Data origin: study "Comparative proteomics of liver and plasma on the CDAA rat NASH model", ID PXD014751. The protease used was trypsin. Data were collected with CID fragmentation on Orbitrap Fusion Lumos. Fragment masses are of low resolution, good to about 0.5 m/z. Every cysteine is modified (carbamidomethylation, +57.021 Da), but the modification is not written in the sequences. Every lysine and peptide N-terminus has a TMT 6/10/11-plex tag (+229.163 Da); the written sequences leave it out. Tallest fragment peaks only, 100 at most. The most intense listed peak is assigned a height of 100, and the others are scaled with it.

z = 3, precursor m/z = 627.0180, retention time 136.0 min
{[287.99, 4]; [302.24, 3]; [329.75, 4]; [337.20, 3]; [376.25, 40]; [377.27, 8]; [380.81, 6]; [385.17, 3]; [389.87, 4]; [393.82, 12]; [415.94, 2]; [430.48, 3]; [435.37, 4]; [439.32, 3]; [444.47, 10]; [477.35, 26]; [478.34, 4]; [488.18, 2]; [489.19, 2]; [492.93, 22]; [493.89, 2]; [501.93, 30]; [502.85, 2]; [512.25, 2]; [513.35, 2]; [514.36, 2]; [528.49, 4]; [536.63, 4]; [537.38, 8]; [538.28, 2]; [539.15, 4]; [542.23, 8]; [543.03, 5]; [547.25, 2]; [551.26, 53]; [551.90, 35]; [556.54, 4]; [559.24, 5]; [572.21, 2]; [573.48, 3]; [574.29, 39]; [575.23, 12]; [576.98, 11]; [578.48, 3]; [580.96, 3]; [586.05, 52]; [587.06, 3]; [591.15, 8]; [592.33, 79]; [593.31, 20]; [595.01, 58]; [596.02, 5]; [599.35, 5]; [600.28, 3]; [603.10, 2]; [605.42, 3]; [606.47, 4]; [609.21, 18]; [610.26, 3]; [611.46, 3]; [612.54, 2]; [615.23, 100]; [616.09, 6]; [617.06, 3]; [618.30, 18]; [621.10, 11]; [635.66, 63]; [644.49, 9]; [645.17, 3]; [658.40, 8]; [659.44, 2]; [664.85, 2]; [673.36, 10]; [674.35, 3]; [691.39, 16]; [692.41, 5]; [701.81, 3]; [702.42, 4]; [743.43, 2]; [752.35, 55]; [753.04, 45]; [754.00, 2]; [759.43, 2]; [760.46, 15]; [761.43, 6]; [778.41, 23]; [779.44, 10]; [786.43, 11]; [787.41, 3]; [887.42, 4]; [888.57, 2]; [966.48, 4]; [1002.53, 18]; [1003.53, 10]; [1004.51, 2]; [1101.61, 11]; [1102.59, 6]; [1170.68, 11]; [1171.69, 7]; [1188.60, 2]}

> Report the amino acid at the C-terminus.
Lysine, symbol K.

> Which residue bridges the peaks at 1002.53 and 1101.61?
The match is valine (V): gap 99.08, residue mass 99.07.

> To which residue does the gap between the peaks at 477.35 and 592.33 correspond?
Gap of 114.98 observed, consistent with residue mass 115.03 for aspartate (D).

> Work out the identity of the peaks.
376.25: y1, 477.35: y2, 592.33: y3, 691.39: y4, 778.41: y5, 439.32: y6++, 559.24: b3, 658.40: b4, 786.43: b5, 393.82: b5++, 887.42: b6, 444.47: b6++, 1002.53: b7, 501.93: b7++, 1101.61: b8, 551.26: b8++, 1188.60: b9, 595.01: b9++, 644.49: b10++, 701.81: b11++, 752.35: b12++, 574.29: y3-H2O, 673.36: y4-H2O, 492.93: b7-H2O++, 586.05: b9-H2O++, 635.66: b10-H2O++, 621.10: parent-H2O+++, 377.27: y1 iso1, 478.34: y2 iso1, 575.23: y3-H2O iso1, 593.31: y3 iso1, 659.44: b4 iso1, 692.41: y4 iso1, 779.44: y5 iso1, 787.41: b5 iso1, 888.57: b6 iso1, 1003.53: b7 iso1, 1102.59: b8 iso1

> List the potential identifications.
ISEVQTDVSVDTK
Estimated probability: 0.99